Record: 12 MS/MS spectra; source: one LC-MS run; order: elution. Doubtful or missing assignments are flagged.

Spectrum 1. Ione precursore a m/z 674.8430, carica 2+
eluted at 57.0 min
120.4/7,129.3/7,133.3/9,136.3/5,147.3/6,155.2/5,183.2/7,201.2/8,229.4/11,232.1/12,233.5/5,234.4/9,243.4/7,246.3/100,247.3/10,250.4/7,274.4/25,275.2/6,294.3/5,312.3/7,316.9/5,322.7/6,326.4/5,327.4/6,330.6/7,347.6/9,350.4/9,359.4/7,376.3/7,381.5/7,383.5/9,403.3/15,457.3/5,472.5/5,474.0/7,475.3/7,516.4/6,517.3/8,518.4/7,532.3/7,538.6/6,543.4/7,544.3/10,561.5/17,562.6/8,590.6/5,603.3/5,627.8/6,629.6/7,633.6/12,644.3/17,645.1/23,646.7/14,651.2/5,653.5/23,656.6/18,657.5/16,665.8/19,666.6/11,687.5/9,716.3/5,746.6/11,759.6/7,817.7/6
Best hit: C[Carbamidomethyl]IEEAIDK[Carbamyl]LSK
Match confidence: 85%
Mods: carbamidomethylation on C1 and carbamylation on K8
Elemental formula: C56H97N15O21S
Bonds covered: 8 of 10
What each peak is: 129.3 -> y1-H2O | 133.3 -> a1 | 147.3 -> y1 | 234.4 -> y2 | 246.3 -> a2 | 274.4 -> b2 | 347.6 -> y3 | 403.3 -> b3 | 474.0 -> y8++ | 633.6 -> y5 | 746.6 -> y6 | 817.7 -> y7

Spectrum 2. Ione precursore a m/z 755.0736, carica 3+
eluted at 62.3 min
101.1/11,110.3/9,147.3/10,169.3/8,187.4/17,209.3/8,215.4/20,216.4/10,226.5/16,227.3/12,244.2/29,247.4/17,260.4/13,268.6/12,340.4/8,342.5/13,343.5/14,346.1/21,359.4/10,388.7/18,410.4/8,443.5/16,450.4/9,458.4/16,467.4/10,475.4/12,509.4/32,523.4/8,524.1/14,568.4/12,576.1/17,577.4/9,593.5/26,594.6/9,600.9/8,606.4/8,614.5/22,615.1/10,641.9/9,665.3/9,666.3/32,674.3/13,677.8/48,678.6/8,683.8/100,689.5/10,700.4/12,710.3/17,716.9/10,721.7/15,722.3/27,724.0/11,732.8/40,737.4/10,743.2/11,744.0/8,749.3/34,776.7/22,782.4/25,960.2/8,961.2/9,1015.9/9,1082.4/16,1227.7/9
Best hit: VDQDQNVVHPQLLSLTSQLK at M+1
Match confidence: 85%
Mods: none
Elemental formula: C98H164N28O33
Bonds covered: 11 of 19
Taxon: Mus musculus
What each peak is: 110.3 -> immonium H | 147.3 -> y1 | 187.4 -> a2 | 215.4 -> b2 | 260.4 -> y2 | 343.5 -> b3 | 458.4 -> b4 | 475.4 -> y4 | 614.5 -> y11++ | 677.8 -> y18-H2O+++ | 700.4 -> b6 | 732.8 -> y13++ | 776.7 -> y7 | 782.4 -> y14++ | 1082.4 -> y19++

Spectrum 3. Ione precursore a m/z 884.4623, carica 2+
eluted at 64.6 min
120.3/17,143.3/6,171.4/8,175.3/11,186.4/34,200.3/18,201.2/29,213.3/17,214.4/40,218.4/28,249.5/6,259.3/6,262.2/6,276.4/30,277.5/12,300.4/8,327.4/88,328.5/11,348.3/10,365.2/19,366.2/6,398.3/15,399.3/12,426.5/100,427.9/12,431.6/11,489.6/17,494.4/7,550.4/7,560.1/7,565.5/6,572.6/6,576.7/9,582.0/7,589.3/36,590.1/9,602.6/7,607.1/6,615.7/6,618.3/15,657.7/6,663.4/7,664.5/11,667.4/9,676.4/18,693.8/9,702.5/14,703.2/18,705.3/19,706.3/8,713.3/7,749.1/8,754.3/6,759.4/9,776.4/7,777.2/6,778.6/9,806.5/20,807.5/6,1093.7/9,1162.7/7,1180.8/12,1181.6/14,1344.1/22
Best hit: NVNAGGHK[Carbamyl]LGLGLEFQA
Match confidence: 80%
What each peak is: 120.3 -> immonium F | 186.4 -> a2 | 200.3 -> y2-H2O | 201.2 -> y2-NH3 | 214.4 -> b2 | 218.4 -> y2 | 300.4 -> a3 | 348.3 -> y3-NH3 | 365.2 -> y3 | 366.2 -> y3 isotope | 494.4 -> y4 | 560.1 -> y10++ | 589.3 -> y5-H2O | 664.5 -> y6 | 702.5 -> b14++

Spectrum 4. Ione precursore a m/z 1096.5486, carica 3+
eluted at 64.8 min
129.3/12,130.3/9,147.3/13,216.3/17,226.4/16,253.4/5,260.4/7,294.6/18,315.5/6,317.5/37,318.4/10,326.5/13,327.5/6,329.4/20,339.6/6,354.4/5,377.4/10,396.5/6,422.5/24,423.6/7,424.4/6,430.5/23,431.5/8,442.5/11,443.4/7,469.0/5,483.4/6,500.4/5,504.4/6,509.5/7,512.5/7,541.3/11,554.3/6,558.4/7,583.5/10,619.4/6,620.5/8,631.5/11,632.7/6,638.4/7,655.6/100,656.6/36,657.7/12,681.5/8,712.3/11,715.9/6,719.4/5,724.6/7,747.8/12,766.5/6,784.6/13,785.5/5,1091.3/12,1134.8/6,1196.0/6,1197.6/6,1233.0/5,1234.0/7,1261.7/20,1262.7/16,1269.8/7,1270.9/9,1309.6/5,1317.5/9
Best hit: KPPVPLDWAEVQSQGEANADQQNEPQLGLK at M+1
Match confidence: 55%
Also possible: KPPVPLDWAEVQ[Deamidated]SQGEANADQQNEPQLGLK, 10%; KPPVPLDWAEVQSQGEAN[Deamidated]ADQQNEPQLGLK, 5%
What each peak is under the best match: 129.3 -> y1-H2O | 147.3 -> y1 | 226.4 -> b2 | 260.4 -> y2 | 317.5 -> y3 | 422.5 -> b4 | 423.6 -> b4 isotope | 430.5 -> y4 | 431.5 -> y4 isotope | 632.7 -> b6 | 655.6 -> y6 | 656.6 -> y6 isotope | 724.6 -> b13++ | 747.8 -> b7 | 784.6 -> y7 | 785.5 -> y7 isotope | 1269.8 -> y11 | 1270.9 -> y23++

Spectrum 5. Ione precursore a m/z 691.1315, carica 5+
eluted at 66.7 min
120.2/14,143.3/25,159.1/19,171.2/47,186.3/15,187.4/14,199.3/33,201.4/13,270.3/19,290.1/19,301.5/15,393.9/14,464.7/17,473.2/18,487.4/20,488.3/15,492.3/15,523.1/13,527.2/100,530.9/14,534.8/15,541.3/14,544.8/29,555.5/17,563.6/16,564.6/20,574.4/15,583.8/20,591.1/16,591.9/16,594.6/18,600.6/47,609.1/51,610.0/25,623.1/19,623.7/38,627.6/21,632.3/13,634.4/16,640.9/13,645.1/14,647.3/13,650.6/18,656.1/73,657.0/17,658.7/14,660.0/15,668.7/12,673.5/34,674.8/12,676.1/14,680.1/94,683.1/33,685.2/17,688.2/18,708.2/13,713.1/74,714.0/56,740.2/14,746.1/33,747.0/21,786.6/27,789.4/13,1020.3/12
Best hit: ANEFHDVN[Deamidated]C[Carbamidomethyl]EVVAVSVDSHFSHLAWINTPR
Match confidence: 40%
Also possible: ANEFHDVNC[Carbamidomethyl]EVVAVSVDSHFSHLAWINTPR at M+1, 15%; AN[Deamidated]EFHDVNC[Carbamidomethyl]EVVAVSVDSHFSHLAWINTPR, 10%
What each peak is under the best match: 120.2 -> immonium F | 159.1 -> immonium W | 186.3 -> b2 | 393.9 -> y6++ | 487.4 -> y4 | 544.8 -> b9++ | 600.6 -> y5 | 609.1 -> b10++ | 656.1 -> y17+++ | 680.1 -> y18+++ | 713.1 -> y19+++ | 746.1 -> y20+++ | 786.6 -> y6

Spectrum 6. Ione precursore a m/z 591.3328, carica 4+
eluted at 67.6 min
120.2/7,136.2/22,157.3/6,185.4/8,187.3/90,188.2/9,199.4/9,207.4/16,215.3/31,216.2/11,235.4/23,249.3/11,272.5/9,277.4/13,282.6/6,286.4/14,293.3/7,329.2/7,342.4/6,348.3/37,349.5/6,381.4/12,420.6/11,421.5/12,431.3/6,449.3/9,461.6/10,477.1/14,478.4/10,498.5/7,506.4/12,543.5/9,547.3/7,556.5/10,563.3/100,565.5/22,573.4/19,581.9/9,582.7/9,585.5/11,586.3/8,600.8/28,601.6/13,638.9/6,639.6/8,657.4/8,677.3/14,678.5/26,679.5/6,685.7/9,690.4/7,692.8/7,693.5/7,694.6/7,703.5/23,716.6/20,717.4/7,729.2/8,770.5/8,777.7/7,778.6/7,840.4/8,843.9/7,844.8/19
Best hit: TLAYLLPAIVHINHQPYLER at M+1
Match confidence: 85%
Mods: none
Elemental formula: C111H173N29O28
Bonds covered: 6 of 19
Taxon: Mus musculus
What each peak is: 136.2 -> immonium Y | 187.3 -> a2 | 215.3 -> b2 | 286.4 -> b3 or y2-H2O | 431.3 -> b4-H2O | 449.3 -> b4 | 563.3 -> y14+++ | 585.5 -> y9++ | 657.4 -> b6-H2O | 677.3 -> y5 | 703.5 -> y11++ | 716.6 -> y18+++

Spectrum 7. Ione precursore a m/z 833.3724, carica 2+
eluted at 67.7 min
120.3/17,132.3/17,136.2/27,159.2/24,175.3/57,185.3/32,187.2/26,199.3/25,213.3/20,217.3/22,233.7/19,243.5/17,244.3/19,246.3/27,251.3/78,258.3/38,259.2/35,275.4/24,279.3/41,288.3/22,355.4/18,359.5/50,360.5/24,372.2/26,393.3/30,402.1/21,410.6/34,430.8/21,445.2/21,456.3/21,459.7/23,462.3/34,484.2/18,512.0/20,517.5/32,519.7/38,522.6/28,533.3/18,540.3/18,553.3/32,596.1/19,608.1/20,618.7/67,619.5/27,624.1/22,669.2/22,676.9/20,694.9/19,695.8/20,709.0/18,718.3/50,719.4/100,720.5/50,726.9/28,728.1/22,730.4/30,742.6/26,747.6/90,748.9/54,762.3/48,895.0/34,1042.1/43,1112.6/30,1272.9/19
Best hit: DYNC[Carbamidomethyl]AFFETSAALR at M+1
Match confidence: 99%
Mods: carbamidomethylation on C4
Elemental formula: C73H105N19O24S
Bonds covered: 10 of 13
Taxon: Mus musculus
What each peak is: 120.3 -> immonium F | 136.2 -> immonium Y | 175.3 -> y1 | 251.3 -> a2 | 279.3 -> b2 | 288.3 -> y2 | 359.5 -> y3 | 393.3 -> b3 | 517.5 -> y5 | 553.3 -> b4 | 618.7 -> y6 | 619.5 -> y6 isotope | 747.6 -> y7 | 895.0 -> y8 | 1112.6 -> y10 | 1272.9 -> y11

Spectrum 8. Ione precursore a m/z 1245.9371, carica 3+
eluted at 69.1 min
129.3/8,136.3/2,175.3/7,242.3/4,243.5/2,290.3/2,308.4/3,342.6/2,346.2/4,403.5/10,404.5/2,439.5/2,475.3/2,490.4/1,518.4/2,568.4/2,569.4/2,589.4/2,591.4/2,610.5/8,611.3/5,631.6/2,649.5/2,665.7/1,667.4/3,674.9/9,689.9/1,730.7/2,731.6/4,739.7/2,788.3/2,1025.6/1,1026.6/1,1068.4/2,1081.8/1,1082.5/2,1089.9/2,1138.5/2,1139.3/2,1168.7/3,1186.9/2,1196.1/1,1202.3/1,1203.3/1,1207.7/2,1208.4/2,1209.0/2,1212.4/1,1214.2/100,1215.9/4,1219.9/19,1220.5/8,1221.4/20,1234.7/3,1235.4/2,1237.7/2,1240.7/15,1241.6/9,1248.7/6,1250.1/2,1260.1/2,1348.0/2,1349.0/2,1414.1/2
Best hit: GSYMEVEDNRS[Phospho]QVETEDLILKPGVVHVIDIDR
Match confidence: 80%
Also possible: GSYMEVEDNRSQVET[Phospho]EDLILKPGVVHVIDIDR, 5%
The site of the modification is ambiguous.
Taxon: Mus musculus
What each peak is under the best match: 136.3 -> immonium Y | 175.3 -> y1 | 308.4 -> b3 | 403.5 -> y3 | 404.5 -> y3 isotope | 518.4 -> y4 | 568.4 -> b5 | 610.5 -> y11++ | 631.6 -> y5 | 667.4 -> b6 | 674.9 -> b11++ or y12++ | 1219.9 -> y11 | 1221.4 -> y31-H2O+++ | 1348.0 -> y12 | 1349.0 -> y12 isotope

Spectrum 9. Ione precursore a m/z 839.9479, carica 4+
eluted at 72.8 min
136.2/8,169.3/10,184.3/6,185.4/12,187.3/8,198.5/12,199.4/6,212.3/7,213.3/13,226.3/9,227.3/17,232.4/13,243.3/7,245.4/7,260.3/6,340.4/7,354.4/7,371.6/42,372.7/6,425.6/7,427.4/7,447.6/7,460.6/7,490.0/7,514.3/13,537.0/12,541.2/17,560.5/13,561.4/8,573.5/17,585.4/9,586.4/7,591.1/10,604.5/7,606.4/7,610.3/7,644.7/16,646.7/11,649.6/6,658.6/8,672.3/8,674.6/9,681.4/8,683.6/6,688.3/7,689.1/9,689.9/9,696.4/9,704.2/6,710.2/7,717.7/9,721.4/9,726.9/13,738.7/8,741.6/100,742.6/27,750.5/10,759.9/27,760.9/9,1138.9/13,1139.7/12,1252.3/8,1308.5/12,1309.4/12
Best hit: VLLSLEHGVWAPNLHFHNPNPEIPALLDGR at M+1
Match confidence: 30%
Also possible: VLLSLEHGVWAPNLHFHNPN[Deamidated]PEIPALLDGR, 25%; VLLSLEHGVWAPNLHFHN[Deamidated]PNPEIPALLDGR, 15%; VLLSLEHGVWAPN[Deamidated]LHFHNPNPEIPALLDGR, 10%
What each peak is under the best match: 185.4 -> a2 | 213.3 -> b2 | 232.4 -> y2 | 371.6 -> y7++ | 425.6 -> b8++ | 541.2 -> y10++ | 573.5 -> y5 | 646.7 -> y12++ | 741.6 -> y7 | 742.6 -> y7 isotope | 759.9 -> b20+++ | 1138.9 -> b20++ | 1308.5 -> b23++

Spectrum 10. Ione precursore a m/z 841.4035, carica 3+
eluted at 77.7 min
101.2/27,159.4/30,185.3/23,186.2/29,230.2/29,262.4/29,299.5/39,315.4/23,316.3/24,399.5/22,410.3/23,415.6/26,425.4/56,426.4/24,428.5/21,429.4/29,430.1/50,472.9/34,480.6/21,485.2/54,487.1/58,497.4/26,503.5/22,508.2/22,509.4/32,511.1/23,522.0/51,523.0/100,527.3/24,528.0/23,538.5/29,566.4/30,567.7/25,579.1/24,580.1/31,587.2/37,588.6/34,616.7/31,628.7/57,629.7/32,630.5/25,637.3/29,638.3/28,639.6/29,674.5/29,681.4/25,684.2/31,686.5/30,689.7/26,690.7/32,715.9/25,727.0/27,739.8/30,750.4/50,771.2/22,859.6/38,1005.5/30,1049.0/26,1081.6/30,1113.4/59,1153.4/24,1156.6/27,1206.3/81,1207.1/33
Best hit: VHTVEDYQAIVDAEWN[Deamidated]ILYDK
Match confidence: 55%
Also possible: VHTVEDYQ[Deamidated]AIVDAEWNILYDK, 15%
The site of the modification is ambiguous.
What each peak is under the best match: 159.4 -> immonium W | 262.4 -> y2 | 425.4 -> y3 | 487.1 -> b8++ | 538.5 -> y4 | 566.4 -> b5 | 579.1 -> b10++ | 628.7 -> b11++ | 681.4 -> b6 | 684.2 -> y11++ | 1081.6 -> y8 | 1156.6 -> b10

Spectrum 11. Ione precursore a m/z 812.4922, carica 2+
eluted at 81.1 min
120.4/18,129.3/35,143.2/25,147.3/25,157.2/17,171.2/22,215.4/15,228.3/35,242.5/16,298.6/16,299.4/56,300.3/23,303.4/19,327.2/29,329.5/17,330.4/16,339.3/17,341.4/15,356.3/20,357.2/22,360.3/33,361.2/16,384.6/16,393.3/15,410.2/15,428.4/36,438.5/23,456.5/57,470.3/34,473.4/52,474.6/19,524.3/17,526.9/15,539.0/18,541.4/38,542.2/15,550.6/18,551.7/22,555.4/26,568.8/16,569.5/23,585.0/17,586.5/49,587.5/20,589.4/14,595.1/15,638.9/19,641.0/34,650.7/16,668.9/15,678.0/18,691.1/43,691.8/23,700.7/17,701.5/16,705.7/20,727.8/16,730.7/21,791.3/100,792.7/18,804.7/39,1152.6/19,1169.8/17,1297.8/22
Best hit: unassigned

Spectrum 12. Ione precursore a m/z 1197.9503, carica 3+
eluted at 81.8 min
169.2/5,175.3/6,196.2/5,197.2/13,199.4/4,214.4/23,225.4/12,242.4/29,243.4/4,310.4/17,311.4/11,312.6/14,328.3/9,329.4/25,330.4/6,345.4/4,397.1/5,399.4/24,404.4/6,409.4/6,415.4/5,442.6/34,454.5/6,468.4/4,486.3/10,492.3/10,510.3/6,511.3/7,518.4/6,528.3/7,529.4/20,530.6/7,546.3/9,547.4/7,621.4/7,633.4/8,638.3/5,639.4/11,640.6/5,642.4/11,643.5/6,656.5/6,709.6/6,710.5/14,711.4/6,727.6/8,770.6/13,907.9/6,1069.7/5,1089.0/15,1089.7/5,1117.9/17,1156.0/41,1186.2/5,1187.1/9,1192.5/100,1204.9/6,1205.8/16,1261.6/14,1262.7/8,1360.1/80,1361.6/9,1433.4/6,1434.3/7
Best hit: QLSPTEAFPVLVGDMDN[Deamidated]SGSLNAQVIHQLSPGLR
Match confidence: 35%
Also possible: QLSPTEAFPVLVGDMDNSGSLN[Deamidated]AQVIHQLSPGLR, 25%; QLSPTEAFPVLVGDMDNSGSLNAQ[Deamidated]VIHQLSPGLR, 25%
The site of the modification is ambiguous.
Taxon: Mus musculus
What each peak is under the best match: 175.3 -> y1 | 214.4 -> a2 | 225.4 -> b2-NH3 | 242.4 -> b2 | 328.3 -> y3-NH3 | 329.4 -> b3 | 345.4 -> y3 | 409.4 -> b4-NH3 | 442.6 -> y4 | 454.5 -> y8++ | 529.4 -> y5 | 530.6 -> y5 isotope | 639.4 -> b6-NH3 | 640.6 -> b6-NH3 isotope | 642.4 -> y6 | 656.5 -> b6 | 709.6 -> b7-H2O | 710.5 -> b7-NH3 | 711.4 -> b7-NH3 isotope | 727.6 -> b7 | 770.6 -> y7 | 907.9 -> y8 | 1069.7 -> y20++ | 1089.0 -> y31+++ | 1117.9 -> y32+++ | 1156.0 -> y22++ | 1261.6 -> y24++ | 1360.1 -> y26++ | 1433.4 -> y27++

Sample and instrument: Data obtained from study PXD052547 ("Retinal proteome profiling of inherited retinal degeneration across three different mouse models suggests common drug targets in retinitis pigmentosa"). Taxon: Mus musculus. The sample: material: retina; genotype: RhoP23H/WT heterozygous; health: retinitis pigmentosa model (autosomal dominant). The peptides result from digestion with trypsin. Mass spectrometer: Orbitrap Fusion Lumos. Fragmentation method: HCD. Fragment tolerance: 0.5 m/z.